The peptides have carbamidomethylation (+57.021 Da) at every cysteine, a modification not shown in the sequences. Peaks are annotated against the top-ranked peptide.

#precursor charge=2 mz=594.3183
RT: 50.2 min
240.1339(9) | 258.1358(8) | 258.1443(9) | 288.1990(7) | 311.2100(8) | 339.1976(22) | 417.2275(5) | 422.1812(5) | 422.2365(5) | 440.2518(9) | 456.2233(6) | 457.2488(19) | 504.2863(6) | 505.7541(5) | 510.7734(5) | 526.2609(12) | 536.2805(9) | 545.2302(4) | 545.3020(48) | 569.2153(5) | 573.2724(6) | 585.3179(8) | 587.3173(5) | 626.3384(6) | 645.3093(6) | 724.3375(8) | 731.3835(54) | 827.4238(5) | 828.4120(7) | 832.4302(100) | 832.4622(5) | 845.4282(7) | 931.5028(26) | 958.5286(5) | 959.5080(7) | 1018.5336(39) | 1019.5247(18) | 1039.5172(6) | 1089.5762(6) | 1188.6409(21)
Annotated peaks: y6+ (731.3835) | y7+ (845.4282) | y8+ (958.5286) | b4+ (457.2488) | y7-H2O+ (827.4238) | y7-NH3+ (828.4120) | b9-NH3+ (1039.5172) | p-H2O++ (585.3179)
Interpretation: TQLNDIKNEL, 90%
Modified residues: none
Formula: C50H86N14O19
Calculated monoisotopic mass: 1186.6194 Da
Mass error: +2.3 ppm
Cleavages seen: 3 of 9
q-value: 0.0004
Taxon: Flavobacterium johnsoniae
Neutral mass: 1186.622 Da
Looks chimeric with: VASVTWEQIR [z=2] - b3+ (258.1443) | y4+ (545.3020) | y6+ (832.4302) | y7+ (931.5028) | y8+ (1018.5336) | y9+ (1089.5762)

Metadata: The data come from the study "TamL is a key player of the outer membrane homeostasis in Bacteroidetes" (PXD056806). The analysed material came from Flavobacterium johnsoniae. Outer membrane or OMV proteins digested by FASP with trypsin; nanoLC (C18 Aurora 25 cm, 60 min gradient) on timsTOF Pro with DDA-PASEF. Sample details: medium: CYE medium. Peptides were generated by digestion with trypsin. Instrument: timsTOF Pro.